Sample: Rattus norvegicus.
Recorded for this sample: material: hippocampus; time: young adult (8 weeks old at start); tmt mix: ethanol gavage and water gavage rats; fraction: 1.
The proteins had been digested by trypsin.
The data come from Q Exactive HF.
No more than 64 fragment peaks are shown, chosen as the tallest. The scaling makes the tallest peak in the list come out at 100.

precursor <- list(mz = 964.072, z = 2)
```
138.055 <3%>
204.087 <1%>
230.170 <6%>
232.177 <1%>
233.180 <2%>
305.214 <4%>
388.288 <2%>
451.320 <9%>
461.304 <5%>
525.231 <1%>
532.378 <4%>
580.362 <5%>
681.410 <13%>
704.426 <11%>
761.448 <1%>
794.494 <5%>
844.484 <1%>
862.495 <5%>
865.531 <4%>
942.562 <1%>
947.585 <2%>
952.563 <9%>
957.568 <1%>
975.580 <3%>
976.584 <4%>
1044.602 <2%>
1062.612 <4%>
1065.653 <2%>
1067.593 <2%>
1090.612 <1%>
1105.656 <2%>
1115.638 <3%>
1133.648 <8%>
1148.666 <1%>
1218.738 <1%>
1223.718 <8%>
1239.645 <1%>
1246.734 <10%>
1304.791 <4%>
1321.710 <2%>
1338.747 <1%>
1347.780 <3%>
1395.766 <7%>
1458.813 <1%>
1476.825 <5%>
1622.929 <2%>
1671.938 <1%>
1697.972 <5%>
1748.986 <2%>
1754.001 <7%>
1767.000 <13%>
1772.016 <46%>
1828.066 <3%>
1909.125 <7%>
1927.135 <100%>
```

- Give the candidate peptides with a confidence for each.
  - VK[+304.2071]GDGTISAITEK[+304.2071] | almost certain, 99%

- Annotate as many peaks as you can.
  305.214 (intact tag), 451.320 (y1), 532.378 (b2), 580.362 (y2), 681.410 (y3), 704.426 (b4), 761.448 (b5), 794.494 (y4), 844.484 (b6-H2O), 862.495 (b6), 865.531 (y5), 947.585 (a7), 952.563 (y6), 957.568 (b7-H2O), 975.580 (b7), 976.584 (b7 isotope), 1044.602 (b8-H2O), 1062.612 (b8), 1065.653 (y7), 1105.656 (a9), 1115.638 (b9-H2O), 1133.648 (b9), 1218.738 (a10), 1223.718 (y9), 1246.734 (b10), 1321.710 (y10-NH3), 1338.747 (y10), 1347.780 (b11), 1395.766 (y11), 1458.813 (b12-H2O), 1476.825 (b12), 1828.066 (y12), 1927.135 (precursor)

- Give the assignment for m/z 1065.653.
  m/z 1065.653 = y7; the last 7 residues (ISAITEK), charge 1+.

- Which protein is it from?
  Sodium- and chloride-dependent GABA transporter 3 (Slc6a11, P31647), residues 611 to 623.

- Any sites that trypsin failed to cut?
  1 (after K2).

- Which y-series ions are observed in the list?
  y1, y2, y3, y4, y5, y6, y7, y9, y10, y11 and y12.